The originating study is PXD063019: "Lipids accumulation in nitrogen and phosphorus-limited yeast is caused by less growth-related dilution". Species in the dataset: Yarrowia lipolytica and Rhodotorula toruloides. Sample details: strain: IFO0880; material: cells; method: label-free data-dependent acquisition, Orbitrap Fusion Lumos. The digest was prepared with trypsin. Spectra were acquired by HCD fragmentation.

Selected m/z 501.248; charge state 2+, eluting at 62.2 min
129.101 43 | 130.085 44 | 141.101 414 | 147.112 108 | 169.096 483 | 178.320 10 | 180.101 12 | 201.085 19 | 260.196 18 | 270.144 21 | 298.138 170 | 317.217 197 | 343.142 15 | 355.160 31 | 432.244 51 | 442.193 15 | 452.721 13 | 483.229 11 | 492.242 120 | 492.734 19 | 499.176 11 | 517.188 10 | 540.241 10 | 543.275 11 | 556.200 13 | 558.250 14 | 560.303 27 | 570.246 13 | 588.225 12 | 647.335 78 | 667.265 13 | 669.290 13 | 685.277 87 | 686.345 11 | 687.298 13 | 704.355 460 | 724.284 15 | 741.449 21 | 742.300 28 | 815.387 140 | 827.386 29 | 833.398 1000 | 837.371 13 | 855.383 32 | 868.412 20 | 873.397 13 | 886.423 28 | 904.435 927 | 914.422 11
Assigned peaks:
147.112,y1 +K
260.196,y2 +L
317.217,y3 +G
432.244,y4 +D
560.303,y5 +Q
647.335,y6 +S
704.355,y7 +G
833.398,y8 +E
904.435,y9 +A
452.721,y9(2+)
169.096,b2 +PA
298.138,b3 +E
355.160,b4 +G
442.193,b5 +S
570.246,b6 +Q
685.277,b7 +D
742.300,b8 +G
855.383,b9 +L
129.101,y1-H2O
130.085,y1-NH3
543.275,y5-NH3
686.345,y7-H2O
815.387,y8-H2O
886.423,y9-H2O
667.265,b7-H2O
724.284,b8-H2O
837.371,b9-H2O
141.101,a2
270.144,a3
827.386,a9
492.242,parent-H2O(2+)
492.734,parent-NH3(2+)
201.085,int AE
Call: PAEGSQDGLK
Posterior probability: 99%
Molecular formula: C41H68N12O17 | Calculated mass: 1000.4825 Da | Explained intensity: 96% | Bonds covered: 9 of 9 | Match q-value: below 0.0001 | Termini: one end was not made by the enzyme